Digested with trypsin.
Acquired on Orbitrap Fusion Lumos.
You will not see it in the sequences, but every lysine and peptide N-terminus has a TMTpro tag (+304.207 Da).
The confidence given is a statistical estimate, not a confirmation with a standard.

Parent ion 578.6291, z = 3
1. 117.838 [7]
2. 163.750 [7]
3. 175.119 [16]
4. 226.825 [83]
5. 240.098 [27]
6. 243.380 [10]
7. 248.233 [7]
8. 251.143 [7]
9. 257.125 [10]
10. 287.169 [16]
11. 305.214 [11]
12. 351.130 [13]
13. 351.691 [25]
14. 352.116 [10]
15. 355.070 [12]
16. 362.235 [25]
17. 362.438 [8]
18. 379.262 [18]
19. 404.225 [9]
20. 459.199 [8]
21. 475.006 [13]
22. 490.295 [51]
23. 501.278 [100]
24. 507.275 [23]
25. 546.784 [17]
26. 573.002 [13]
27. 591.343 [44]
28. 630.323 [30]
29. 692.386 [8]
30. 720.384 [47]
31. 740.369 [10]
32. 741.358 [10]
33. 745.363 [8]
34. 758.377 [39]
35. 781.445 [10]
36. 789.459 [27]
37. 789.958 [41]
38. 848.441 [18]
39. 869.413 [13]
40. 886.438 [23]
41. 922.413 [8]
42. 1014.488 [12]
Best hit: GQTEQQQEPSAAR
Confidence in the match: 0.99
Other possibilities: none
Theoretical neutral mass: 1732.8665 Da
Mass error: -0.6 ppm
Explained intensity: 54%
Backbone bonds with an ion: 10 of 12
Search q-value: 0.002
Explained peaks:
| m/z | ion |
|---|---|
| 175.119 | y1+ |
| 404.225 | y4+ |
| 501.278 | y5+ |
| 251.143 | y5++ |
| 630.323 | y6+ |
| 758.377 | y7+ |
| 886.438 | y8+ |
| 1014.488 | y9+ |
| 362.235 | b1+ |
| 490.295 | b2+ |
| 591.343 | b3+ |
| 720.384 | b4+ |
| 848.441 | b5+ |
| 740.369 | y7-H2O+ |
| 741.358 | y7-NH3+ |
| 869.413 | y8-NH3+ |
| 692.386 | a4+ |
| 257.125 | QQ internal |
| 305.214 | tag ion |